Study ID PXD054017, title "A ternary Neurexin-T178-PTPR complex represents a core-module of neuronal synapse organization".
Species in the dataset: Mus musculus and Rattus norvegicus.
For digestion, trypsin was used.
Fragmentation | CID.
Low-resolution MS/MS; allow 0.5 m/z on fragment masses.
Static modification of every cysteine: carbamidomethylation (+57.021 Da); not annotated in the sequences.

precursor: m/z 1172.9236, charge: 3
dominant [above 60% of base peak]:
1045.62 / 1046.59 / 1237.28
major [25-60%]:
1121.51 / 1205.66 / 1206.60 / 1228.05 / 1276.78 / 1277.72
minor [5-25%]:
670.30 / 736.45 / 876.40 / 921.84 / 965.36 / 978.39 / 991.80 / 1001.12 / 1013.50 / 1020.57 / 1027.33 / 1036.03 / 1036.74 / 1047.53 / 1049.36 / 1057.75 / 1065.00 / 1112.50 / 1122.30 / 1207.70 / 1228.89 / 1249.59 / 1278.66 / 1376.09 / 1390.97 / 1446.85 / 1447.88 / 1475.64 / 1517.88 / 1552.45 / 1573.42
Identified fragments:
y9: 1045.62
y9 isotope: 1046.59
y10: 1205.66
y11: 1276.78
b25^2+: 1121.51
y11 isotope: 1277.72
b24^2+: 1065.00
y6: 736.45
y13: 1446.85
y13 isotope: 1447.88
b23^2+: 1036.03
b25-18^2+ or b25-17^2+: 1112.50
b12: 1020.57
y26^2+: 1376.09
b21^2+: 965.36
b30^2+: 1390.97
y14: 1517.88
Top candidate: GASAAGPGPTPRPPPCAFPAAAAGLACPPDYSLVVR (90%)
Mods: only the fixed ones
Formula: C156H242N44O45S2
Monoisotopic mass: 3515.7442 Da
Matched intensity: 58%
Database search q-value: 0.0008
Observed mass: 3515.749 Da